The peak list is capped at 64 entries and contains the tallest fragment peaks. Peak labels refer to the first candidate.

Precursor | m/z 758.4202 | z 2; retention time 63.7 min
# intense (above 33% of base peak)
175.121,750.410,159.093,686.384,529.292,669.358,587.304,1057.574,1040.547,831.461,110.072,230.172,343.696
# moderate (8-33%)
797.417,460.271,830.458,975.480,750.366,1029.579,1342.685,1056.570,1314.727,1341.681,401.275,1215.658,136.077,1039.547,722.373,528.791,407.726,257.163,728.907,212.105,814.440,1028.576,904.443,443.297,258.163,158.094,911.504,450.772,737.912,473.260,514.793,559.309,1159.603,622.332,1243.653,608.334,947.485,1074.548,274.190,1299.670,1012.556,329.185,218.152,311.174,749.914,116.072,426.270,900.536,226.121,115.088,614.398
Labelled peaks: y(1) +R at 175.121 | y(2) +V at 274.190 | y(3) +W at 460.271 | y(6) +QIE at 830.458 | b(2) +[TMT6plex]-GR at 443.297 | b(4) +QD at 686.384 | b(5) +Q at 814.440 | b(5)²⁺ at 407.726 | b(7) +IE at 1056.570 | b(7)²⁺ at 528.791 | y(1)-NH3 at 158.094 | y(2)-NH3 at 257.163 | b(2)-NH3 at 426.270 | b(4)-NH3 at 669.358 | b(5)-NH3 at 797.417 | b(7)-NH3 at 1039.547 | a(7) at 1028.576 | parent-NH3²⁺ at 749.914 | immonium W at 159.093 | cleaved tag at 230.172
Proposed peptides:
#1 [TMT6plex]-GRQDQIEWVR: confident
Elemental formula: C63[13C]4H107N20[15N]O19; Share of listed intensity explained: 39%; Protein: Precorrin-3B C17-methyltransferase (Dhaf_1300, B8G238); Residues: 177-186; Protein's organism: Desulfitobacterium hafniense; Order not fixed by the main ion series: G1-R2, Q3-D4, I6-E7

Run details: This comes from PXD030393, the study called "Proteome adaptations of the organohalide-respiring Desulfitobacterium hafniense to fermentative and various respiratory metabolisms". Origin (species): Desulfitobacterium hafniense DCB-2. The protease used was trypsin. The peptide ions were fragmented by HCD; the mass spectrometer was Orbitrap Fusion Lumos.